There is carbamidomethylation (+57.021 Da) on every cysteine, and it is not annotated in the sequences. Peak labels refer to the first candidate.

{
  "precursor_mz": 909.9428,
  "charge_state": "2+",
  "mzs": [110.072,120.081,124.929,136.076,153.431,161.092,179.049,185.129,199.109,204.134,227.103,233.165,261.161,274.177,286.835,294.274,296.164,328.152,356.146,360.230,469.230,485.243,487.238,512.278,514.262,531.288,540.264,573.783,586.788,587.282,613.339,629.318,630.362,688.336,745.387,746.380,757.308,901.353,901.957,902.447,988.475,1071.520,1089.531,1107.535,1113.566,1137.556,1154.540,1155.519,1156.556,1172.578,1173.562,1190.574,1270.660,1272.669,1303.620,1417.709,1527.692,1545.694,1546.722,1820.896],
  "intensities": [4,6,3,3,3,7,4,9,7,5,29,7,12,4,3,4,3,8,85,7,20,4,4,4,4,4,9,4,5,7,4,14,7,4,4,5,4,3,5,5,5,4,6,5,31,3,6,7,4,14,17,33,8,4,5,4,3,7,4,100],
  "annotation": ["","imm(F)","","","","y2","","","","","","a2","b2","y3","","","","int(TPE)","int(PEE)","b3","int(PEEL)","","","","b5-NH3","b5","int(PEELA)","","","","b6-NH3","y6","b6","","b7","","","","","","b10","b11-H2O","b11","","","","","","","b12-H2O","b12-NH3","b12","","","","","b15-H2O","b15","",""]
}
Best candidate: IFVGNVDGADTTPEELAA [99%]
PTMs: none
Formula: C79H123N19O30
Monoisotopic mass: 1817.8683 Da
Precursor mass error: +1.5 ppm
Matched intensity: 49%
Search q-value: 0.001
Protein: RNA-binding protein 14 (RBM14, Q96PK6)
Protein's organism: Homo sapiens
Measured neutral mass: 1817.871 Da

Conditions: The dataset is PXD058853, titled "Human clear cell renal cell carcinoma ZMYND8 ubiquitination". Sample source (organism): Homo sapiens. 293T cells expressing HA- or Flag-tagged ZMYND8, ubiquitin and SPOP; anti-HA/anti-Flag agarose pull-down, SDS elution, trypsin digestion; EASY-nLC 1200 reversed-phase nanoLC, Orbitrap Exploris 480, HCD MS/MS, data-dependent acquisition. The proteins were cleaved with trypsin. Fragment m/z values are singly charged equivalents where a charge could be assigned, and as recorded otherwise.